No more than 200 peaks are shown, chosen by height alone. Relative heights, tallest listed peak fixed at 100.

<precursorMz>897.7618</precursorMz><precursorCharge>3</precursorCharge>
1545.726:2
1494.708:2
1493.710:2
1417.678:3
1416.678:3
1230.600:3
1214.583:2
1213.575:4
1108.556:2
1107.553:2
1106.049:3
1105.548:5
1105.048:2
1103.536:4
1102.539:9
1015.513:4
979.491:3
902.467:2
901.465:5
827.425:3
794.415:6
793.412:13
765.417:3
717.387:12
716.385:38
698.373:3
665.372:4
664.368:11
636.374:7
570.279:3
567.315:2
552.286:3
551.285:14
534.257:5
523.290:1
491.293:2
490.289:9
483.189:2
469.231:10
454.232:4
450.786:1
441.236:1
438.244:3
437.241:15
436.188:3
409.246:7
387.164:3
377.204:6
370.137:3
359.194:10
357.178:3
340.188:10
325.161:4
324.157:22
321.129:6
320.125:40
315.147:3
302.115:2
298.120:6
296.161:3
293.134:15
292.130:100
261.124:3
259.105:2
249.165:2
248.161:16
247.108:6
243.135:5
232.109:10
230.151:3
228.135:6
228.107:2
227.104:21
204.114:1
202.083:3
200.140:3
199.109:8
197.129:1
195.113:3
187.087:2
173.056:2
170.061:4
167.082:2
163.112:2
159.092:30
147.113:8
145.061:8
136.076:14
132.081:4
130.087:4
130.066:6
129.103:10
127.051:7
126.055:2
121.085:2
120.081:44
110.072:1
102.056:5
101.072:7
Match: (+57.02)-DFYPPEINIEWQSNGQPELETK, 75%; else D(+57.02)FYPPEINIEWQSNGQPELETK, 10%
Precursor neutral mass: 2690.264 Da
Peak labels (best match):
147.113: y1
248.161: y2
377.204: y3
490.289: y4
716.385: y6
901.465: y8
1015.513: y9
1102.539: y10
1230.600: y11
1416.678: y12
1545.726: y13
1105.048: y19^2
173.056: b1
320.125: b2
483.189: b3
129.103: y1-H2O
130.087: y1-NH3
230.151: y2-H2O
359.194: y3-H2O
698.373: y6-H2O
827.425: y7-NH3
1213.575: y11-NH3
302.115: b2-H2O
145.061: a1
292.130: a2
195.113: PP internal
199.109: PE-CO internal
200.140: IN-CO internal
202.083: SN internal
227.104: PE internal
228.135: IN internal
243.135: EI internal
259.105: SNG internal
261.124: YP internal
315.147: WQ internal
324.157: PPE internal
340.188: PEI internal
357.178: EIN internal
387.164: QSNG internal
437.241: PPEI internal
454.232: PEIN internal
469.231: PELE internal
551.285: PPEIN internal
567.315: PEINI internal
570.279: PELET internal
664.368: PPEINI internal
101.072: immonium Q
102.056: immonium E
120.081: immonium F
136.076: immonium Y
159.092: immonium W
121.085: immonium F isotope
228.107: PE internal isotope
249.165: y2 isotope
293.134: a2 isotope
321.129: b2 isotope
325.161: PPE internal isotope
438.244: PPEI internal isotope
491.293: y4 isotope
552.286: PPEIN internal isotope
665.372: PPEINI internal isotope
717.387: y6 isotope
902.467: y8 isotope
1103.536: y10 isotope
1105.548: y19^2 isotope
1106.049: y19^2 2nd isotope
1214.583: y11-NH3 isotope
1417.678: y12 isotope

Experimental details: This one is from Equus caballus. Cleaved with trypsin. Run on Q Exactive.